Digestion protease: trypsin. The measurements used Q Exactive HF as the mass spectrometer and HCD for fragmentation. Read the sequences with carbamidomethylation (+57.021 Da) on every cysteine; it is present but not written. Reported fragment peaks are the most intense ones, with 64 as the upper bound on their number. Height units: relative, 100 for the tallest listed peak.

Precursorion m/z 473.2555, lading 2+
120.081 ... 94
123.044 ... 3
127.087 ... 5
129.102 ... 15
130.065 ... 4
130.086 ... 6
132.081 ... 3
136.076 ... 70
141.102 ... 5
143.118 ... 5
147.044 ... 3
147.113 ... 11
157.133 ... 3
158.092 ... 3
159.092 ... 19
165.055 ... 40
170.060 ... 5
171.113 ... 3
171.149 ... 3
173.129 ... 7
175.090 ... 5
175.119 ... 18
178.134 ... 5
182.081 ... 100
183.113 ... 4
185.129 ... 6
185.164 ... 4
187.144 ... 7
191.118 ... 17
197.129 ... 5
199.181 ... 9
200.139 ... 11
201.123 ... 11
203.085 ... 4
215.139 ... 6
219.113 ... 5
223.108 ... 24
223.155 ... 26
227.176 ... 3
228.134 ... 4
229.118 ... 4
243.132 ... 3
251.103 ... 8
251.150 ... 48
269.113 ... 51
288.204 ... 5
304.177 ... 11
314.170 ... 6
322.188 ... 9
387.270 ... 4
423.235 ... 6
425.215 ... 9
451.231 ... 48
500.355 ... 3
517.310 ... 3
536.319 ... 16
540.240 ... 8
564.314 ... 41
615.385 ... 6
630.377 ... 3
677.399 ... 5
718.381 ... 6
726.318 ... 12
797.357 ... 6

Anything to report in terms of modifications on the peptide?
No modification to report.

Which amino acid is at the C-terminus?
Tyrosine, i.e. Y.

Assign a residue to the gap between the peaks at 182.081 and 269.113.
The residue mass of serine (S) is 87.032, which matches the gap of 87.032.

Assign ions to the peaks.
182.08  y1
269.11  y2
251.15  b2
322.19  b3
451.23  b4
564.31  b5
677.40  b6
251.10  y2-H2O
304.18  b3-H2O
223.16  a2
423.24  a4
536.32  a5
157.13  int. LA-CO
173.13  int. IS-CO
183.11  int. IS-H2O
185.13  int. LA
199.18  int. II-CO
201.12  int. IS
227.18  int. II
314.17  int. LAE
136.08  imm. Y

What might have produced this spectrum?
1) HLAEIISY (99%)
Probable second peptide in the scan: FAWDSYR, charge 2, m/z 472.72; its peaks: y1 175.12, b2 219.11, y3 425.22, y4 540.24, y5 726.32, y6 797.36